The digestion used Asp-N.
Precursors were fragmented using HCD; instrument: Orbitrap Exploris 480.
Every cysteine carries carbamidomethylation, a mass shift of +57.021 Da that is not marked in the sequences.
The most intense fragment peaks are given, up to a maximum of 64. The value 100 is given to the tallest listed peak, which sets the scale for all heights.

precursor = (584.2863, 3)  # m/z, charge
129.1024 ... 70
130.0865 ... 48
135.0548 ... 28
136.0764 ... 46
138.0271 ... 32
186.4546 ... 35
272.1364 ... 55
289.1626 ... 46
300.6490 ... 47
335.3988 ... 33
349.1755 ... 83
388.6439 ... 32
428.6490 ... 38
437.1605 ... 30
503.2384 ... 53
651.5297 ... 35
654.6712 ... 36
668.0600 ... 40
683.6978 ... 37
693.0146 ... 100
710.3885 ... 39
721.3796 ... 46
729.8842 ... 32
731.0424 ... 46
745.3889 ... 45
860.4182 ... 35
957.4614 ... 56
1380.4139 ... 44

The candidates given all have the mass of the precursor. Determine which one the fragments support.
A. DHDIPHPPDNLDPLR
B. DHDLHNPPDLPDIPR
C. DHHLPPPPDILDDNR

C - DHHLPPPPDILDDNR.

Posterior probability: 99%
Interpreted peaks: y2-NH3 272.1364, y2 289.1626, b5 2+ 300.6490, b6 2+ 349.1755, b4 503.2384, y6 745.3889, y7 860.4182, y8 957.4614